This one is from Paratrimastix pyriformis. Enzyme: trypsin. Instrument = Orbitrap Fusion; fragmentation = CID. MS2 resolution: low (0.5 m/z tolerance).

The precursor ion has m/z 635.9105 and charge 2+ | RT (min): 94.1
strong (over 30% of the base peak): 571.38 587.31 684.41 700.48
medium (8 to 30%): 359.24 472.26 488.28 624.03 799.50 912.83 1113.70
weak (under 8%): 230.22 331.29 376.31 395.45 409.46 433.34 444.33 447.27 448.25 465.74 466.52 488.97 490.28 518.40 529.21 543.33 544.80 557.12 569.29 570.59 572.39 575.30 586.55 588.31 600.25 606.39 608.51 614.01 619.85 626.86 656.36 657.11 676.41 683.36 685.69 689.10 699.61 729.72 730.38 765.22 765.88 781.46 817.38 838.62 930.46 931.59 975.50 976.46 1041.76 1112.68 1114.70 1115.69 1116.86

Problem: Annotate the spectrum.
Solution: [(376.31, "y1+"), (433.34, "y2+"), (490.28, "y3+"), (587.31, "y4+"), (700.48, "y5+"), (799.50, "y6+"), (359.24, "b1+"), (472.26, "b2+"), (571.38, "b3+"), (684.41, "b4+"), (838.62, "b6+"), (331.29, "a1+"), (444.33, "a2+"), (543.33, "a3+"), (626.86, "prec-H2O++"), (572.39, "b3+ isotope"), (588.31, "y4+ isotope")]

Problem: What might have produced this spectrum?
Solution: (tmt)-ELVLPGGK(tmt) (very high, 99%)

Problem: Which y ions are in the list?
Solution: y1, y2, y3, y4, y5 and y6.

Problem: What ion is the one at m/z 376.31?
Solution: The signal at m/z 376.31 is annotated y1+: the last residue (K), charge 1+.

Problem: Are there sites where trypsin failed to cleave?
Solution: Zero.